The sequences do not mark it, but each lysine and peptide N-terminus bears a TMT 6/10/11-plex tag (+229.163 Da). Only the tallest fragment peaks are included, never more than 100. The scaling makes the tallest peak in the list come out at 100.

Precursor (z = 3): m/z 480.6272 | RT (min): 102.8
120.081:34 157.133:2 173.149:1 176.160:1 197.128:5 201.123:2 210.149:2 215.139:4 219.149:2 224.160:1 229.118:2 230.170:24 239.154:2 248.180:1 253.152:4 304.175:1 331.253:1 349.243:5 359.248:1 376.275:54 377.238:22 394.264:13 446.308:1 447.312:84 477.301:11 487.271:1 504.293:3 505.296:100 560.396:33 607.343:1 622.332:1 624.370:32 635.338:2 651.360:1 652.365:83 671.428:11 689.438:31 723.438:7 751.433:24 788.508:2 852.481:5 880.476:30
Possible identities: {"FQFVELAK": 0.99}
Formula: C64[13C]8H112N12[15N]2O16; Calculated mass: 1438.8590 Da; Precursor error: +0.5 ppm; Backbone bonds with an ion: 7 of 7; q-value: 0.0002; From protein: Phenylalanine--tRNA ligase beta subunit (beta-PheRS, Q9VCA5); Protein's organism: Drosophila melanogaster
Peak labels: 120.081 F immonium, 201.123 int. VE-CO, 224.160 y2²⁺, 229.118 int. VE, 230.170 tag ion, 349.243 a1, 359.248 y1-NH3, 376.275 y1, 377.238 b1, 447.312 y2, 477.301 a2, 505.296 b2, 560.396 y3, 624.370 a3, 635.338 b3-NH3, 652.365 b3, 671.428 y4-H2O, 689.438 y4, 723.438 a4, 751.433 b4, 788.508 y5, 852.481 a5, 880.476 b5

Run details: Sample source (organism): Drosophila melanogaster. Experimental condition: run type: fraction series; strain: w1118; material: thorax (skeletal muscle), male; mixed conditions: age 1 week and 8 weeks; fraction: 10. Digestion protease: trypsin. Instrument: Orbitrap Fusion; fragmentation: HCD.